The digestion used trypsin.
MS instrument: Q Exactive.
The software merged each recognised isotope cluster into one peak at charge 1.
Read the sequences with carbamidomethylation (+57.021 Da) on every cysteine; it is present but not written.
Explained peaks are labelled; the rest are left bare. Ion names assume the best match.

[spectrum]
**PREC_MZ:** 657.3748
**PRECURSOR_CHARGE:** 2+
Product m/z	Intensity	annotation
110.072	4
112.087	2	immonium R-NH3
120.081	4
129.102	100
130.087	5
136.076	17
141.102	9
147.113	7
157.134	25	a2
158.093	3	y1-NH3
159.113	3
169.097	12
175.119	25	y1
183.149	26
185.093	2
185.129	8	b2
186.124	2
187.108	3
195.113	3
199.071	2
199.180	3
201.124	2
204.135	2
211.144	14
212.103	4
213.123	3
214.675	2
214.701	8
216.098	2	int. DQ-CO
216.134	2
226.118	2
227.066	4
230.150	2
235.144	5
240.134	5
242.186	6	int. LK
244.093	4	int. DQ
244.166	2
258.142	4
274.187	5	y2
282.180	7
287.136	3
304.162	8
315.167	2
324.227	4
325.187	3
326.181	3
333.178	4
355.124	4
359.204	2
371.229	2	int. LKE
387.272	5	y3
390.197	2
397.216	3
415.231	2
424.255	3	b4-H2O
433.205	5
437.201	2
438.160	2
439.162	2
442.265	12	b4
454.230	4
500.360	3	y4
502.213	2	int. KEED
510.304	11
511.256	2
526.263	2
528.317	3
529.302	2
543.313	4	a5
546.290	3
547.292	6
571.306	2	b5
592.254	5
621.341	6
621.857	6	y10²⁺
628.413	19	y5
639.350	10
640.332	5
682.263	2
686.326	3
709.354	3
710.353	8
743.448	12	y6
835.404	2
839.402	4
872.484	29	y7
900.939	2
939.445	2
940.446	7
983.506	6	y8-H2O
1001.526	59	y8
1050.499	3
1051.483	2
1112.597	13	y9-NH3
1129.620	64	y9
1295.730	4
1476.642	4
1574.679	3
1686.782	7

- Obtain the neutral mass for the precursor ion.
  Taking the proton mass 1.00728 off the m/z and then multiplying by 2 gives 1312.735 Da.

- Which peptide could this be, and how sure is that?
  1) ALKEEDQLLVR (near certain, 99%)

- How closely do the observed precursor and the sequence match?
  0.0 ppm, based on a calculated m/z of 657.3748.

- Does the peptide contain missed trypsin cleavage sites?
  Total missed: 1 (after K3).

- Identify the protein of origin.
  Glycerol-3-phosphate acyltransferase 2, mitochondrial (Gpat2, Q14DK4), residues 434 to 444.

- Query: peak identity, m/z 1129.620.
  That peak, m/z 1129.620, is y9: the last 9 residues (KEEDQLLVR), charge 1+.